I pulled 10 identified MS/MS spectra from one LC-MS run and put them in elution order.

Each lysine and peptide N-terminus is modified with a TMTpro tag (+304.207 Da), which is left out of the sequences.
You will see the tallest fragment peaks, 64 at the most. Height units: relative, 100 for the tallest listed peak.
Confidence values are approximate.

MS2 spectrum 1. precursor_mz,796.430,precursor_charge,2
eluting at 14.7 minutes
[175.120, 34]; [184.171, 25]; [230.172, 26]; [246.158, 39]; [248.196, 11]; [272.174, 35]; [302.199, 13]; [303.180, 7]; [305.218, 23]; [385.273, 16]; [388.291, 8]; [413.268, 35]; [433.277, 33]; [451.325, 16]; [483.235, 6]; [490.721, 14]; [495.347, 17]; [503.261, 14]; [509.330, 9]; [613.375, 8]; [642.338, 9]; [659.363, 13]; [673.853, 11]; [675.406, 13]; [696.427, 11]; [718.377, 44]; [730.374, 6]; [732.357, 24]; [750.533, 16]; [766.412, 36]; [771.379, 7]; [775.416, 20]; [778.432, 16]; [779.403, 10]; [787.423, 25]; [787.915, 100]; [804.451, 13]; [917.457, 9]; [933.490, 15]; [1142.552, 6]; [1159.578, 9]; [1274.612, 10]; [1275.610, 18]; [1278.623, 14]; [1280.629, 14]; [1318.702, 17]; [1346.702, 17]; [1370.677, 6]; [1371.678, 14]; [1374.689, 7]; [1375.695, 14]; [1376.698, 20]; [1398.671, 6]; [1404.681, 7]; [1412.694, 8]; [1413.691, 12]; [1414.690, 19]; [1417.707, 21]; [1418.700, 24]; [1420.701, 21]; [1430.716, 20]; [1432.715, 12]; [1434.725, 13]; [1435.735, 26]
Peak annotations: 175.120 -> y1 | 246.158 -> y2 | 305.218 -> tag ion | 433.277 -> b1 | 503.261 -> y4 | 642.338 -> y5-NH3 | 659.363 -> y5 | 673.853 -> b8^2+ | 675.406 -> b3 | 771.379 -> y6-NH3 | 787.423 -> precursor-H2O^2+ | 787.915 -> precursor-NH3^2+ | 804.451 -> b4 | 917.457 -> y7 | 933.490 -> b5 | 1142.552 -> y9-NH3 | 1159.578 -> y9 | 1318.702 -> a8 | 1346.702 -> b8
Peptide: QLEEERQEAR (99%)
Elemental formula: C59[13C]7H111N19[15N]2O24
Theoretical neutral mass: 1590.8286 Da
Protein: Trafficking protein particle complex subunit 9 (Trappc9, Q3U0M1)
Neutral mass: 1590.845 Da

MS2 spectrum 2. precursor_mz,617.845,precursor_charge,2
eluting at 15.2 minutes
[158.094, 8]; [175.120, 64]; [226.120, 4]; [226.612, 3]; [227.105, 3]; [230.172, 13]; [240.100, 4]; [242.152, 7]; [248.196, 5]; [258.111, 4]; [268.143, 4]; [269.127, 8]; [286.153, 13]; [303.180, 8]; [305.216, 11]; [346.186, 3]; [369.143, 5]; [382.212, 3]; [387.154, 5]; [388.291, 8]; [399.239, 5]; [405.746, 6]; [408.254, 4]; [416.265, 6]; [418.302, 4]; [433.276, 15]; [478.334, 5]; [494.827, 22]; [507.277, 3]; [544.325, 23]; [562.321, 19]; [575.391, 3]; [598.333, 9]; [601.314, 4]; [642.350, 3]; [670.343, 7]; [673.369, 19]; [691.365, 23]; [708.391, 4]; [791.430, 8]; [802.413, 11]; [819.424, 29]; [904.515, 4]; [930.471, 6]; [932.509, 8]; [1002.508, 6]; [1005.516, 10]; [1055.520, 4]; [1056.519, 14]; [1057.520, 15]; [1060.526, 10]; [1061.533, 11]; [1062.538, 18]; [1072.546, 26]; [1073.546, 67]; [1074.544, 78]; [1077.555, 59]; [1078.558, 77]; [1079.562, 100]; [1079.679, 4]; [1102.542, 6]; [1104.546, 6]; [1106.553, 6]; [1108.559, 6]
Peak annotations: 158.094 -> y1-NH3 | 175.120 -> y1 | 286.153 -> y2-NH3 | 303.180 -> y2 | 305.216 -> tag ion | 369.143 -> int(EEQ-H2O) | 387.154 -> int(EEQ) | 399.239 -> y3-NH3 | 416.265 -> y3 | 433.276 -> b1 | 544.325 -> y4 | 562.321 -> b2 | 673.369 -> y5 | 691.365 -> b3 | 791.430 -> a4 | 802.413 -> y6 | 819.424 -> b4 | 904.515 -> a5 | 932.509 -> b5
Peptide: QEEQLQR (99%)
Elemental formula: C45[13C]7H88N14[15N]2O18
Theoretical neutral mass: 1233.6638 Da
Protein: Galactosylgalactosylxylosylprotein 3-beta-glucuronosyltransferase 3 (B3gat3, P58158)
Neutral mass: 1233.675 Da

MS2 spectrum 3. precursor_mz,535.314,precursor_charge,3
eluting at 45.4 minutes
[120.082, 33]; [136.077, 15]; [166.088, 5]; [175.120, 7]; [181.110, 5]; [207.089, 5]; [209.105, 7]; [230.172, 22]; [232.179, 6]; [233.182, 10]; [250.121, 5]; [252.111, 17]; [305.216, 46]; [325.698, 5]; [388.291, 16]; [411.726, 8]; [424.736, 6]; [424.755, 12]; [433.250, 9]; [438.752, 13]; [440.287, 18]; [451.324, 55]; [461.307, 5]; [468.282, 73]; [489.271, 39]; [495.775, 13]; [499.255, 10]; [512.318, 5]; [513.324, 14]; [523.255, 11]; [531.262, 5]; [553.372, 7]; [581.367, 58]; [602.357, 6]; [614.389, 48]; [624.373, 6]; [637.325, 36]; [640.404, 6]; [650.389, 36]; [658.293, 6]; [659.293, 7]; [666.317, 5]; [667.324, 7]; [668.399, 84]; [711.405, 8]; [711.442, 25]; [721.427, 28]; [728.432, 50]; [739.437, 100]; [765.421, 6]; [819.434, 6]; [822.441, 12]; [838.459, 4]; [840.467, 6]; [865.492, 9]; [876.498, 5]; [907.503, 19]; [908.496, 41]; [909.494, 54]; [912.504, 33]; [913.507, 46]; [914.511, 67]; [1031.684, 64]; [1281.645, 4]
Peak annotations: 136.077 -> immonium Y | 181.110 -> int(AH-CO) | 209.105 -> int(AH) | 252.111 -> int(HN) | 305.216 -> tag ion | 424.736 -> y4-NH3^2+ | 433.250 -> y4^2+ | 438.752 -> b5^2+ | 440.287 -> a1 | 451.324 -> y1 | 468.282 -> b1 | 495.775 -> b6^2+ | 553.372 -> a2 | 581.367 -> b2 | 614.389 -> y2 | 640.404 -> a3 | 650.389 -> b3-H2O | 668.399 -> b3 | 711.405 -> y3-NH3 | 711.442 -> a4 | 721.427 -> b4-H2O | 728.432 -> y3 | 739.437 -> b4 | 865.492 -> y4 | 876.498 -> b5
Peptide: YLSAHNYK (99%)
Elemental formula: C62[13C]14H116N14[15N]4O19
Theoretical neutral mass: 1602.9015 Da
Protein: Mechanosensitive cation channel TMEM63B (Tmem63b, Q3TWI9)
Neutral mass: 1602.920 Da

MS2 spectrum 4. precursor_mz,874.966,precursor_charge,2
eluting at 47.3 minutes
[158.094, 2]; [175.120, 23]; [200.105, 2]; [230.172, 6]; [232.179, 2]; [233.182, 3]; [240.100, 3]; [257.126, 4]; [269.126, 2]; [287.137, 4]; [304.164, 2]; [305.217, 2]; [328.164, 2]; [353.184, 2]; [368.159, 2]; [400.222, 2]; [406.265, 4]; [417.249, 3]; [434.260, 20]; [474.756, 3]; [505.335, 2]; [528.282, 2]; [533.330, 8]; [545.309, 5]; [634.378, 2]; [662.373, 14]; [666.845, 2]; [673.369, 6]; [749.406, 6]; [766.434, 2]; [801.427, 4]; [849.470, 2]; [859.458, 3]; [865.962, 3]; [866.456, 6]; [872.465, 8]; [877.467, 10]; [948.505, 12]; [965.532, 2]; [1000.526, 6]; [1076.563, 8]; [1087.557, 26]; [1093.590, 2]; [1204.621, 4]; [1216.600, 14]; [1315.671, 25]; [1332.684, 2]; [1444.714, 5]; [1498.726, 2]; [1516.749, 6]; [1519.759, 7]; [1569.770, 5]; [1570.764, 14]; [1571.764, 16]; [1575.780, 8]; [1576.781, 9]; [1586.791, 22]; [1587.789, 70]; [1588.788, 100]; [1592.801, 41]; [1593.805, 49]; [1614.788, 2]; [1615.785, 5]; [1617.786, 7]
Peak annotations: 158.094 -> y1-NH3 | 175.120 -> y1 | 287.137 -> y2-NH3 | 304.164 -> y2 | 305.217 -> tag ion | 328.164 -> int(QAQ) | 400.222 -> y3-NH3 | 406.265 -> a1 | 417.249 -> y3 | 434.260 -> b1 | 505.335 -> a2 | 528.282 -> y4-NH3 | 533.330 -> b2 | 545.309 -> y4 | 634.378 -> a3 | 662.373 -> b3 | 673.369 -> y5 | 749.406 -> b4 | 801.427 -> y6 | 849.470 -> a5 | 859.458 -> b5-H2O | 865.962 -> precursor-H2O^2+ | 866.456 -> precursor-NH3^2+ | 872.465 -> y7 | 877.467 -> b5 | 948.505 -> b6 | 1000.526 -> y8 | 1076.563 -> b7 | 1087.557 -> y9 | 1204.621 -> b8 | 1216.600 -> y10 | 1315.671 -> y11 | 1332.684 -> b9
Peptide: EVESQAQQQLER (99%)
Elemental formula: C66[13C]7H122N20[15N]2O27
Theoretical neutral mass: 1747.9025 Da
Protein: Voltage-dependent L-type calcium channel subunit beta-3 (Cacnb3, P54285)
Neutral mass: 1747.917 Da

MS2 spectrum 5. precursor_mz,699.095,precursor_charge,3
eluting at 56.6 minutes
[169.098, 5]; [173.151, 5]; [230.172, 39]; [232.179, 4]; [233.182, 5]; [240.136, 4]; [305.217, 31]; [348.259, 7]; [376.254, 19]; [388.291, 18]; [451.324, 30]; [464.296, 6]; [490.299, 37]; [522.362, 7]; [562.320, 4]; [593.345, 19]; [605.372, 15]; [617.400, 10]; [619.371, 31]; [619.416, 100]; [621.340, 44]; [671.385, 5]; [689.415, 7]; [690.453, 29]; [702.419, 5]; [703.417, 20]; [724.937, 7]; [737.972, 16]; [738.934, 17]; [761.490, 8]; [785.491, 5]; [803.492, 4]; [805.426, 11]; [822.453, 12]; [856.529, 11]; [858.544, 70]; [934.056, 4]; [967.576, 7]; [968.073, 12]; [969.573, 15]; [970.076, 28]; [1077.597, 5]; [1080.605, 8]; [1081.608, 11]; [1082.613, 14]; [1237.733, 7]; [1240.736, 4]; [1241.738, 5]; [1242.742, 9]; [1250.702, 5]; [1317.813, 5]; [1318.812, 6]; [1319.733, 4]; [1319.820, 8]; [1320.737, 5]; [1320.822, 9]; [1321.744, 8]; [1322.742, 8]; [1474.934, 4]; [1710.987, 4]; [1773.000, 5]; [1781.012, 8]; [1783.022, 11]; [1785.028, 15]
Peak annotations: 169.098 -> int(PA) | 240.136 -> int(PAA) | 305.217 -> tag ion | 348.259 -> a1 | 376.254 -> b1 | 451.324 -> y1 | 490.299 -> b2 | 522.362 -> y2 | 593.345 -> a3 | 617.400 -> int(PSK) | 619.371 -> b6^2+ | 619.416 -> y3 | 621.340 -> b3 | 690.453 -> y4 | 703.417 -> b8^2+ | 737.972 -> y9^2+ | 738.934 -> b9^2+ | 761.490 -> y5 | 785.491 -> int(PSKPA) | 803.492 -> y10^2+ | 805.426 -> b5 | 856.529 -> int(PSKPAA) | 858.544 -> y6 | 1237.733 -> b6 | 1474.934 -> y9
Peptide: ANMPSKPAAPAK (99%)
Elemental formula: C75[13C]21H162N18[15N]6O24S
Theoretical neutral mass: 2094.2441 Da
Protein: Cytoskeleton-associated protein 5 (Ckap5, A2AGT5)
Neutral mass: 2094.263 Da

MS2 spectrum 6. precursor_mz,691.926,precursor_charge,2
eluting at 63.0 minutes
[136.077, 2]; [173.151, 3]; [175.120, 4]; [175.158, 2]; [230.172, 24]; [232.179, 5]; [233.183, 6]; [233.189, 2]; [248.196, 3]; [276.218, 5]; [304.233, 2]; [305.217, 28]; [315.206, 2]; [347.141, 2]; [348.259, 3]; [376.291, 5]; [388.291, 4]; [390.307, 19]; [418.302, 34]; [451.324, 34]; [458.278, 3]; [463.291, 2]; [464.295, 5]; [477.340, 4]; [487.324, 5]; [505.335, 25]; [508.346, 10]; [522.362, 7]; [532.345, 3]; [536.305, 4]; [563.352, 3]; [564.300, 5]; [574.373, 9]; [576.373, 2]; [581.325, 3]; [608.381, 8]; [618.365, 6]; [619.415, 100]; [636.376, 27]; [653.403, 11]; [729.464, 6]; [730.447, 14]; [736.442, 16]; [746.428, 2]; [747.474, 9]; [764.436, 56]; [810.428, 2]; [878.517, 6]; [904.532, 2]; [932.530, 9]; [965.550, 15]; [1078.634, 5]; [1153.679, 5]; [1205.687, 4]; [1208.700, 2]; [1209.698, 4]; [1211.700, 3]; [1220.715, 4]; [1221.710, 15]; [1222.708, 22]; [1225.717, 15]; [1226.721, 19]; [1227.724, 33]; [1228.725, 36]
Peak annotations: 305.217 -> tag ion | 347.141 -> int(SMQ) | 390.307 -> a1 | 418.302 -> b1 | 451.324 -> y1 | 477.340 -> a2 | 487.324 -> b2-H2O | 505.335 -> b2 | 522.362 -> y2 | 608.381 -> a3 | 618.365 -> b3-H2O | 619.415 -> y3 | 636.376 -> b3 | 729.464 -> y4-H2O | 730.447 -> y4-NH3 | 736.442 -> a4 | 746.428 -> b4-H2O | 747.474 -> y4 | 764.436 -> b4 | 878.517 -> y5 | 904.532 -> a6 | 932.530 -> b6 | 965.550 -> y6
Peptide: LSMQPAK (99%)
Elemental formula: C49[13C]14H109N11[15N]4O16S
Theoretical neutral mass: 1381.8249 Da
Protein: Nuclear receptor coactivator 1 (Ncoa1, P70365)
Neutral mass: 1381.837 Da

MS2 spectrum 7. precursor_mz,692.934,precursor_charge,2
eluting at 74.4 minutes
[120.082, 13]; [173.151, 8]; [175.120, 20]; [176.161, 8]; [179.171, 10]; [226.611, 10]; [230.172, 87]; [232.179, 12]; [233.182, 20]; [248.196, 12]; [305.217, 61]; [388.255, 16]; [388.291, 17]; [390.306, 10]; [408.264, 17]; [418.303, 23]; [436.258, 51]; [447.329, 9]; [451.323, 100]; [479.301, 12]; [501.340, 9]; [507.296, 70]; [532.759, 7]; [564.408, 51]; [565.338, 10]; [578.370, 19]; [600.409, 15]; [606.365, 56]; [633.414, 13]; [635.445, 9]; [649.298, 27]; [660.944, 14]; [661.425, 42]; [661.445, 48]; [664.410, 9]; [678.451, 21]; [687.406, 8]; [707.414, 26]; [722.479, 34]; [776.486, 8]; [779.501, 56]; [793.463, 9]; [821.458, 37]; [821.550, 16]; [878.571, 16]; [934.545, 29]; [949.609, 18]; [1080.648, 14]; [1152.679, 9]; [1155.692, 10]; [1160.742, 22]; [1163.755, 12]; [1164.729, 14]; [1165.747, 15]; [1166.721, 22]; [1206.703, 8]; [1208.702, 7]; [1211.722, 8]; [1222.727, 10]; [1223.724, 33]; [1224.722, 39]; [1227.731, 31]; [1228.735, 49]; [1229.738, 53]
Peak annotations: 305.217 -> tag ion | 408.264 -> a1 | 436.258 -> b1 | 451.323 -> y1 | 479.301 -> a2 | 507.296 -> b2 | 564.408 -> y2 | 578.370 -> a3 | 606.365 -> b3 | 661.425 -> y3-NH3 | 678.451 -> y3 | 707.414 -> b4 | 779.501 -> y4 | 793.463 -> a5 | 821.458 -> b5 | 878.571 -> y5 | 934.545 -> b6 | 949.609 -> y6
Peptide: MAVTNLK (99%)
Elemental formula: C49[13C]14H111N11[15N]4O16S
Theoretical neutral mass: 1383.8405 Da
Neutral mass: 1383.853 Da

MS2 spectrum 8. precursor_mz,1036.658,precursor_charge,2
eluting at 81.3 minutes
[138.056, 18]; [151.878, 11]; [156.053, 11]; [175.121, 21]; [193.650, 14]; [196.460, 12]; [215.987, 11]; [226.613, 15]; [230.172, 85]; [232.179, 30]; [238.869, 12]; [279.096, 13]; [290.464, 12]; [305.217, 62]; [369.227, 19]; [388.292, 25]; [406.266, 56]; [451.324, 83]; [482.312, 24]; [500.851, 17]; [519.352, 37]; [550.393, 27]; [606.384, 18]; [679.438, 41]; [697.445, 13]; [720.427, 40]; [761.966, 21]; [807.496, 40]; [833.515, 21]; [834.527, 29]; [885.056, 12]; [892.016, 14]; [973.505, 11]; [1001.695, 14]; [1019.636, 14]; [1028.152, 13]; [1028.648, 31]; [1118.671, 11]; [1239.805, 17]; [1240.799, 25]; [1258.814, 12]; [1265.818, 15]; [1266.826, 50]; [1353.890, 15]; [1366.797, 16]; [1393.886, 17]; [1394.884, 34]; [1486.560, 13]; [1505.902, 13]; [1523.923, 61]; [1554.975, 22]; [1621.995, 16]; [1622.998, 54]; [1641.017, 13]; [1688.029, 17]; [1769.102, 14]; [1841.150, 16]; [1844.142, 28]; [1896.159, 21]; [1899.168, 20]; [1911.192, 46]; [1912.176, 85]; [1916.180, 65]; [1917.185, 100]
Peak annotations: 305.217 -> tag ion | 406.266 -> b1 | 451.324 -> y1 | 519.352 -> b2 | 550.393 -> y2 | 606.384 -> b3 | 679.438 -> y3 | 697.445 -> b7^2+ | 720.427 -> b4 | 761.966 -> b8^2+ | 807.496 -> y4 | 833.515 -> b5 | 1028.152 -> precursor-NH3^2+ | 1028.648 -> precursor-NH3^2+ isotope | 1239.805 -> y5 | 1240.799 -> y5 isotope | 1265.818 -> b6 | 1393.886 -> b7 | 1505.902 -> b8-NH3 | 1621.995 -> b9
Peptide: TISNLKQEVK (99%)
Elemental formula: C74[13C]21H165N17[15N]6O26
Theoretical neutral mass: 2071.2823 Da
Protein: GRIP1-associated protein 1 (Gripap1, Q8VD04)
Neutral mass: 2071.301 Da

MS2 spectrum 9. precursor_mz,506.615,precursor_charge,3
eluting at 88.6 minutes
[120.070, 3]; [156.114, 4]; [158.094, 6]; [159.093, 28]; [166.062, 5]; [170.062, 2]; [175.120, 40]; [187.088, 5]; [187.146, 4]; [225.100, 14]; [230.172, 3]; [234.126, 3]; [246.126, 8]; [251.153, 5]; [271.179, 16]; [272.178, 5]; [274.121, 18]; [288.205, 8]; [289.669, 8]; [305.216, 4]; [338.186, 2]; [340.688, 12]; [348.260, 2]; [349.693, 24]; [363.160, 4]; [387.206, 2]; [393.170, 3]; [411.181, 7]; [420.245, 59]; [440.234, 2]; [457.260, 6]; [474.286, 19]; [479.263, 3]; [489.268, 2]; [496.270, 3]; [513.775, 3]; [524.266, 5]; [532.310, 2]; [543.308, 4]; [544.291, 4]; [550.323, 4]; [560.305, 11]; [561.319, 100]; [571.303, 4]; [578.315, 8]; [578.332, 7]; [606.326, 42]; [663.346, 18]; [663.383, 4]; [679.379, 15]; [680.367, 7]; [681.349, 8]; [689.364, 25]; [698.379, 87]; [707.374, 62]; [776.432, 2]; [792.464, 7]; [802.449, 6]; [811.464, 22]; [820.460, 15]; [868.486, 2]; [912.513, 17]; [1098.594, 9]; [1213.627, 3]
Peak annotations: 158.094 -> y1-NH3 | 159.093 -> immonium W | 175.120 -> y1 | 225.100 -> int(HS) | 246.126 -> int(SW-CO) | 251.153 -> int(IH) | 271.179 -> y2-NH3 | 274.121 -> int(SW) | 288.205 -> y2 | 305.216 -> tag ion | 338.186 -> int(IHS) | 340.688 -> y5-H2O^2+ | 349.693 -> y5^2+ | 387.206 -> int(SWI) | 393.170 -> int(HSW-H2O) | 411.181 -> int(HSW) | 420.245 -> b1 | 457.260 -> y3-NH3 | 474.286 -> y3 | 479.263 -> b5^2+ | 513.775 -> b6-H2O^2+ | 524.266 -> int(IHSW) | 543.308 -> y4-H2O | 544.291 -> y4-NH3 | 561.319 -> y4 | 578.332 -> a2 | 606.326 -> b2 | 679.379 -> a3 | 680.367 -> y5-H2O | 681.349 -> y5-NH3 | 689.364 -> b3-H2O | 698.379 -> y5 | 707.374 -> b3 | 792.464 -> a4 | 802.449 -> b4-H2O | 811.464 -> y6 | 820.460 -> b4 | 912.513 -> y7 | 1098.594 -> y8
Peptide: DWTIHSWIR (99%)
Elemental formula: C65[13C]7H105N17[15N]2O17
Theoretical neutral mass: 1516.8111 Da
Protein: Small ribosomal subunit protein mS27 (Mrps27, Q8BK72)
Neutral mass: 1516.823 Da

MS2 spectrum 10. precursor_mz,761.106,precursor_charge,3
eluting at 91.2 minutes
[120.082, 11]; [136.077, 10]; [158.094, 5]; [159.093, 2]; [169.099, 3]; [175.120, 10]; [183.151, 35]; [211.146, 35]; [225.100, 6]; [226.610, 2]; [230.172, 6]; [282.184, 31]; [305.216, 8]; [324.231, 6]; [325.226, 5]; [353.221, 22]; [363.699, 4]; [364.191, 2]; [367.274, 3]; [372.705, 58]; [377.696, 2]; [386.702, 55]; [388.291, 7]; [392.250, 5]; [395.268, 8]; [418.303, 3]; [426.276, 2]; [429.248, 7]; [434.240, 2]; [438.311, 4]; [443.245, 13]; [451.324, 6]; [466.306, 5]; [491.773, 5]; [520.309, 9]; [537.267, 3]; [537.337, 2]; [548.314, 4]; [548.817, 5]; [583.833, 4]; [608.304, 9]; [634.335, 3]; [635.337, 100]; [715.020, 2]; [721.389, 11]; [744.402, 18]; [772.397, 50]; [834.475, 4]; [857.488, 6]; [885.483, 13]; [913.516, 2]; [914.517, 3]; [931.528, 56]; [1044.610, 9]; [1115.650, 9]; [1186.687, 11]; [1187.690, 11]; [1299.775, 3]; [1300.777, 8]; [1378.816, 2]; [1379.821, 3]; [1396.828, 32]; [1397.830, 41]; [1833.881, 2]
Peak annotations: 158.094 -> y1-NH3 | 175.120 -> y1 | 183.151 -> int(IP-CO) | 211.146 -> int(IP) | 282.184 -> int(PLA) | 305.216 -> tag ion | 324.231 -> int(IPL) | 353.221 -> int(PLAA) | 377.696 -> b4-H2O^2+ | 386.702 -> b4^2+ | 392.250 -> b1 | 395.268 -> int(IPLA) | 434.240 -> b5-H2O^2+ | 443.245 -> b5^2+ | 466.306 -> int(PLAAL) | 491.773 -> b6^2+ | 520.309 -> b2 | 537.267 -> y5 | 548.314 -> b7^2+ | 548.817 -> b7^2+ isotope | 583.833 -> b8^2+ | 608.304 -> y6 | 635.337 -> b3 | 721.389 -> y7 | 744.402 -> a4 | 772.397 -> b4 | 834.475 -> y8 | 857.488 -> a5 | 885.483 -> b5 | 913.516 -> y9-H2O | 931.528 -> y9 | 1044.610 -> y10 | 1115.650 -> y11 | 1186.687 -> y12 | 1187.690 -> y12 isotope | 1299.775 -> y13 | 1378.816 -> y14-H2O | 1379.821 -> y14-H2O isotope | 1396.828 -> y14 | 1397.830 -> y14 isotope
Peptide: SQDHIPLAALPLLATSSSR (99%)
Elemental formula: C94[13C]7H170N26[15N]2O31
Theoretical neutral mass: 2280.2762 Da
Protein: Membrane-associated phosphatidylinositol transfer protein 1 (Pitpnm1, O35954)
Neutral mass: 2280.296 Da

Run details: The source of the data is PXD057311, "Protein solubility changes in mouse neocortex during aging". Biological source: Mus musculus. Neocortex tissue fractions run on short gels, in-gel trypsin digestion, TMT 18-plex labelling, pooling, basic pH reverse phase fractionation, nano C18 LC-MS/MS (90 min gradient) in data-dependent HCD mode on an Orbitrap. Experimental condition: run type: fraction series; material: neocortex; fraction: basic pH fraction 20. Peptides were generated by digestion with trypsin. Tandem mass spectra were obtained on Orbitrap Exploris 480 by means of HCD fragmentation.